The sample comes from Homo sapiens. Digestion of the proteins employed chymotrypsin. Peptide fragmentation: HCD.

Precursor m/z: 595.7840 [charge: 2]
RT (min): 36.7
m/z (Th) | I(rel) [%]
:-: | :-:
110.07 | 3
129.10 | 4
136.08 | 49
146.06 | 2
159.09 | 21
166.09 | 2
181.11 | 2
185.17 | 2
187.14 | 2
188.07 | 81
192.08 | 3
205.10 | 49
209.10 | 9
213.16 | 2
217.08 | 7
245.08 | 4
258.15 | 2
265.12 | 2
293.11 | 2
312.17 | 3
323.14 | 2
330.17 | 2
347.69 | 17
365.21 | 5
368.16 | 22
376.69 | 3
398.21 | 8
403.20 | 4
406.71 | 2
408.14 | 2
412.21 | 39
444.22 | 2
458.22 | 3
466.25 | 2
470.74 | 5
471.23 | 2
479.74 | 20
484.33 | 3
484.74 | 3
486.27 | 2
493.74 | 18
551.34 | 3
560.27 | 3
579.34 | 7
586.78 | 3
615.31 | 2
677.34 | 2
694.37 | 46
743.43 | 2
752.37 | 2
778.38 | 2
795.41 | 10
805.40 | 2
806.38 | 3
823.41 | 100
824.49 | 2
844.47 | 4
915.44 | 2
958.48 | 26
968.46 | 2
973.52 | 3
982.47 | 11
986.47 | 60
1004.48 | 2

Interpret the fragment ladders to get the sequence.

With a charge of 2+, the precursor at m/z 595.7840 amounts to 1189.553 Da as a neutral molecule.

Starting from water plus a proton (19.018), the y series reads from the C-terminus:
y1 205.10: +186.08 = W
y2 368.16: +163.06 = Y
y 982.47: +614.31 = an unread stretch
Step from the final y ion to the whole peptide (MH+): 208.09 = possibly A + H

b series read N-terminus first; origin at a proton (1.007):
b2 209.10: +208.09 = possibly A + H
b3 365.21: +156.11 = R
b4 466.25: +101.04 = T
b5 579.34: +113.09 = L/I
b6 694.37: +115.03 = D
b7 823.41: +129.04 = E
b8 986.47: +163.06 = Y
From the last b ion to the whole peptide (MH+ - H2O): 186.08 = W

Result: <208.09>RTLDEYW, incomplete where a mass is shown. L stands for leucine or isoleucine, which have the same mass.

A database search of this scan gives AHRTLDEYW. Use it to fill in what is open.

- AH: calculated 208.096, observed 208.09
Total: 1189.552 Da calculated, 1189.553 Da from the precursor.

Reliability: near certain
Matched peaks: 110.07 is Imm-H | 136.08 is Imm-Y | 159.09 is Imm-W | 181.11 is a2 | 205.10 is y1 | 209.10 is b2 | 217.08 is int. DE-CO | 245.08 is int. DE | 265.12 is int. EY-CO | 293.11 is int. EY | 330.17 is int. TLD | 347.69 is b6++ | 365.21 is b3 | 368.16 is y2 | 403.20 is b7-H2O++ | 408.14 is int. DEY | 412.21 is b7++ | 466.25 is b4 | 484.74 is b8-H2O++ | 486.27 is int. RTLD | 493.74 is b8++ | 551.34 is a5 | 560.27 is y8++ | 579.34 is b5 | 586.78 is parent-H2O++ | 677.34 is b6-NH3 | 694.37 is b6 | 795.41 is a7 | 805.40 is b7-H2O | 806.38 is b7-NH3 | 823.41 is b7 | 958.48 is a8 | 968.46 is b8-H2O | 982.47 is y7 | 986.47 is b8